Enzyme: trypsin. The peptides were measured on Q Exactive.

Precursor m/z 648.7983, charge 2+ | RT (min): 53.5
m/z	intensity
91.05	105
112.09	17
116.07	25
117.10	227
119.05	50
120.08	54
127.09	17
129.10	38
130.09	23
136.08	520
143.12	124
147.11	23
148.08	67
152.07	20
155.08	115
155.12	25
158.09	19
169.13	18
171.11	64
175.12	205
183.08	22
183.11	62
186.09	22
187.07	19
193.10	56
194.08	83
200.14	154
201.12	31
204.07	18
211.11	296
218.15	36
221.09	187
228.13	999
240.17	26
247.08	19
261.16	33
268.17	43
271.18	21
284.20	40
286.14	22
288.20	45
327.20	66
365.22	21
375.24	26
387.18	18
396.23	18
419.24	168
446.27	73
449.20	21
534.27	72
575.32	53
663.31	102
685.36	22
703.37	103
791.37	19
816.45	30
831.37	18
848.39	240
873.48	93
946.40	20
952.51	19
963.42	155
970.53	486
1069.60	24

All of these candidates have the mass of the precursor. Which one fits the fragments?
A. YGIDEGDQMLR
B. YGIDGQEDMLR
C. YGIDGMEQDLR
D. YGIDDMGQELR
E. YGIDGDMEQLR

YGIDGQEDMLR (B). Tally of matched b and y ions: 7 for A, 10 for B, 7 for C, 6 for D and 7 for E.

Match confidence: secure, 99%
Interpreted peaks: {"imm Y": 136.08, "y7": 848.39, "y1": 175.12, "b2": 221.09, "y3": 419.24, "y8": 963.42, "y5": 663.31, "y4": 534.27, "a2": 193.10, "y2": 288.20, "int. GID": 286.14, "b4": 449.20, "y2-NH3": 271.18, "y8-NH3": 946.40, "y6": 791.37, "y1-NH3": 158.09, "y6-H2O++": 387.18, "y7-NH3": 831.37, "imm R-NH3": 112.09}
Looks chimeric with: VQVPGIQEASIR, charge 2, m/z 648.87; its peaks: b2 228.13, b3 327.20, y3 375.24, y4 446.27, y5 575.32, y6 703.37, y7 816.45, y8 873.48, y9 970.53, y10 1069.60